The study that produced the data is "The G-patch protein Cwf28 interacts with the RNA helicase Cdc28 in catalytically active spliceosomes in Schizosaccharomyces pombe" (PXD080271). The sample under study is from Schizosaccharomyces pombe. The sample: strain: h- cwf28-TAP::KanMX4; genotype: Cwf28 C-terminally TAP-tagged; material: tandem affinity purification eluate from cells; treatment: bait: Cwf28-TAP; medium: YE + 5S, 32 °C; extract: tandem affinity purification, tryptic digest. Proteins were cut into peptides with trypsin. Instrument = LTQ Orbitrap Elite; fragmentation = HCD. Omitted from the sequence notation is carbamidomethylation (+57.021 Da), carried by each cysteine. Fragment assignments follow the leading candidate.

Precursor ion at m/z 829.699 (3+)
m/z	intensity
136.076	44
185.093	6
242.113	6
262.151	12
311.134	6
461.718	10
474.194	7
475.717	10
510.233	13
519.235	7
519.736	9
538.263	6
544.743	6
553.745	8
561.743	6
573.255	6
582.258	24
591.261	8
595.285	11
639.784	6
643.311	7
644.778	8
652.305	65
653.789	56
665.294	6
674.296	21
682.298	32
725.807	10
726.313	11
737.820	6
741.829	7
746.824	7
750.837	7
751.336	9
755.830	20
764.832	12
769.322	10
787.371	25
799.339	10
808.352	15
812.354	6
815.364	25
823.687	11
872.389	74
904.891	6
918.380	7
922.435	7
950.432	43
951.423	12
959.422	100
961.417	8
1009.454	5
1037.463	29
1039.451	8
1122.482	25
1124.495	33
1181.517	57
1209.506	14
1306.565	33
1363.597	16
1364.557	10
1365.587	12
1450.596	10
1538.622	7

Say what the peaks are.
262.15 is y2 +SR, 538.26 is y4 +FE, 595.29 is y5 +G, 652.31 is y6 +G, 815.36 is y7 +Y, 872.39 is y8 +G, 959.42 is y9 +S, 1122.48 is y10 +Y, 561.74 is y10++, 1209.51 is y11 +S, 1306.57 is y12 +P, 653.79 is y12++, 1363.60 is y13 +G, 682.30 is y13++, 1450.60 is y14 +S, 725.81 is y14++, 769.32 is y15++ +S, 643.31 is b6, 787.37 is b8 +SG, 950.43 is b9 +Y, 475.72 is b9++, 1037.46 is b10 +S, 519.24 is b10++, 1124.50 is b11 +S, 1181.52 is b12 +G, 591.26 is b12++, 639.78 is b13++ +P, 1365.59 is b14 +S, 764.83 is b15++ +Y, 808.35 is b16++ +S, 918.38 is b18++ +GY, 644.78 is y12-H2O++, 510.23 is b10-H2O++, 553.75 is b11-H2O++, 582.26 is b12-H2O++, 674.30 is b14-H2O++, 755.83 is b15-H2O++, 799.34 is b16-H2O++, 922.44 is a9, 823.69 is prec-H2O+++, 185.09 is int. PS, 242.11 is int. SGP, 136.08 is Y immonium, 519.74 is b10++ isotope, 726.31 is y14++ isotope

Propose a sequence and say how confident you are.
RPTNSSSGYSSGPSYSGYGGFESR, 99%